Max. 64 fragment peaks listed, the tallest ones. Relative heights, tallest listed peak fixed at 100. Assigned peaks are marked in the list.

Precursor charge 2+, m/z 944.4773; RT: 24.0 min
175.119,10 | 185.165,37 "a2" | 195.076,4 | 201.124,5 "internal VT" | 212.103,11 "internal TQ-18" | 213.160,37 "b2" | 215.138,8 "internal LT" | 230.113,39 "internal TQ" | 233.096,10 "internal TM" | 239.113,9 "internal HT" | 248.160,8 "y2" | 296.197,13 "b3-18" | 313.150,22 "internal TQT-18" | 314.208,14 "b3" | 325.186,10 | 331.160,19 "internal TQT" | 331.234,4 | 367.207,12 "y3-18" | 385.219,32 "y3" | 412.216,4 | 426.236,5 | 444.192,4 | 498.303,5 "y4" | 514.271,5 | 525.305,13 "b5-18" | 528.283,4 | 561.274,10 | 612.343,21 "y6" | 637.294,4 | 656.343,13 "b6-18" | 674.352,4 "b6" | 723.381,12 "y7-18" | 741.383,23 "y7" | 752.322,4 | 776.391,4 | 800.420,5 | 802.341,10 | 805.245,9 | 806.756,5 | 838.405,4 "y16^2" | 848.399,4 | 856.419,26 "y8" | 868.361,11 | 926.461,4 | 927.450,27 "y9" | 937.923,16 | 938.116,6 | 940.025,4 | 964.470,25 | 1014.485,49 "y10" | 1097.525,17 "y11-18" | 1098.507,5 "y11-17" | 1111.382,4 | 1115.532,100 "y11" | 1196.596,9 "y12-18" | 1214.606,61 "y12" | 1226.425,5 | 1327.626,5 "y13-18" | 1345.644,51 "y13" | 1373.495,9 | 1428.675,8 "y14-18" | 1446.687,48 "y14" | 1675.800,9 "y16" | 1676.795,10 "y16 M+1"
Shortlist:
* VLTQTMVTSADEGGLHTK	firm
Modifications: none; Formula: C79H134N22O29S; Monoisotopic mass: 1886.9408 Da; Bonds covered: 14 of 17; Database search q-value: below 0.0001; Observed mass: 1886.940 Da; Order not fixed by the main ion series: V1-L2, T17-K18

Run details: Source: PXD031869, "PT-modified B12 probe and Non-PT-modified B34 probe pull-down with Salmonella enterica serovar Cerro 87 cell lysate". The sample analysed here came from Salmonella enterica subsp. enterica serovar Cerro. Sample conditions: strain: Cerro 87; material: cell lysate pull-down; medium: LB; treatment: PT-modified DNA probe B12 pull-down. The sample was digested using trypsin. Instrument: Q Exactive.